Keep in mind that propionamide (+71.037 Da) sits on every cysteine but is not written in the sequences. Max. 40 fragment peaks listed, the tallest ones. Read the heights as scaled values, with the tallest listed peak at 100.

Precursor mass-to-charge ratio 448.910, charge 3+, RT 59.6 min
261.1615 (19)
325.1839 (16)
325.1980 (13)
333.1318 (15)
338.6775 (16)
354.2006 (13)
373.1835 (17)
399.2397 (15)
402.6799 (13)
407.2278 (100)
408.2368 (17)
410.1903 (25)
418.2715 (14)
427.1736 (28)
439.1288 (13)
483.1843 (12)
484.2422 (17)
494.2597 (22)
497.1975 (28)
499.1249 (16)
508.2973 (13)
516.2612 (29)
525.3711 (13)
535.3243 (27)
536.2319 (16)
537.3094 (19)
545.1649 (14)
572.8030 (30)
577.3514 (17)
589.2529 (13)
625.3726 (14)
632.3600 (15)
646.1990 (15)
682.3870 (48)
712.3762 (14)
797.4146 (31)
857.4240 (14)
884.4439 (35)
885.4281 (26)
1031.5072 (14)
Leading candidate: VTLFSDFKPYK
Assignment confidence: 99%
PTMs: none
Matched intensity: 41%
Backbone bonds with an ion: 7 of 10
Observed mass: 1343.708 Da
Order taken from the database: V1-T2, P9-K11
Assigned peaks:
- 407.2278: y3
- 497.1975: int. FSDF
- 516.2612: y8^2
- 535.3243: y4
- 572.8030: y9^2
- 682.3870: y5
- 797.4146: y6
- 884.4439: y7
- 1031.5072: y8

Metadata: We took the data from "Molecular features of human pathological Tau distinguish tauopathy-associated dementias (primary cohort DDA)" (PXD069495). The sample was taken from Homo sapiens. Digestion: trypsin. MS used: timsTOF Pro.